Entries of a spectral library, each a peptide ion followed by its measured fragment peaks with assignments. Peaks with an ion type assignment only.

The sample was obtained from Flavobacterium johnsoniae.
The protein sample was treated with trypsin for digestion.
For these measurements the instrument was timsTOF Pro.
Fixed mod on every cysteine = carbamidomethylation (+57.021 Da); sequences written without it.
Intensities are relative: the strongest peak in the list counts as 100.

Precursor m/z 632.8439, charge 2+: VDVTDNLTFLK
215.1030 | 4 "b2"
314.1702 | 5 "b3"
407.2639 | 10 "y3"
415.2159 | 11 "b4"
444.2097 | 8 "internal TDNL"
516.7889 | 7 "y9-H2O++"
574.2974 | 10 "y10-H2O++"
621.3995 | 5 "y5"
850.4647 | 44 "y7"
951.5117 | 100 "y8"
1050.5896 | 18 "y9"
1165.6085 | 28 "y10"
ID confidence: 0.99

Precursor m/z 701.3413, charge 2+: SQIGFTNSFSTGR
329.1790 | 4 "b3"
333.1903 | 9 "y3"
369.1766 | 8 "b4-NH3"
420.2266 | 9 "y4"
508.7463 | 7 "y9++"
533.2736 | 26 "b5"
567.2861 | 15 "y5"
634.3226 | 5 "b6"
649.3220 | 6 "y12-NH3++"
692.3353 | 4 "precursor-H2O++"
730.3635 | 3 "b7-H2O"
768.3620 | 27 "y7"
817.3732 | 4 "b8-H2O"
869.4092 | 17 "y8"
964.4435 | 4 "b9-H2O"
1016.4799 | 17 "y9"
1073.5048 | 100 "y10"
1186.5790 | 46 "y11"
1401.6727 | 30 "precursor"
ID confidence: 0.99

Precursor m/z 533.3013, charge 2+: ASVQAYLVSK
234.1438 | 4 "y2"
240.1306 | 5 "b3-H2O"
315.1675 | 3 "internal SVQ"
315.2041 | 3 "y3-H2O"
333.2162 | 11 "y3"
358.2061 | 3 "a4"
368.1918 | 4 "b4-H2O"
386.2090 | 6 "b4"
395.7247 | 14 "y7-H2O++"
439.2265 | 2 "b5-H2O"
446.2943 | 6 "y4"
447.2575 | 5 "internal AYLV"
457.2454 | 6 "b5"
476.2525 | 7 "internal QAYL"
524.2965 | 3 "precursor-H2O++"
609.3621 | 48 "y5"
620.3032 | 7 "b6"
662.3840 | 3 "y6-H2O"
680.3982 | 100 "y6"
790.4364 | 73 "y7-H2O"
808.4550 | 87 "y7"
907.5271 | 27 "y8"
976.5400 | 5 "y9-H2O"
994.5583 | 6 "y9"
ID confidence: 0.99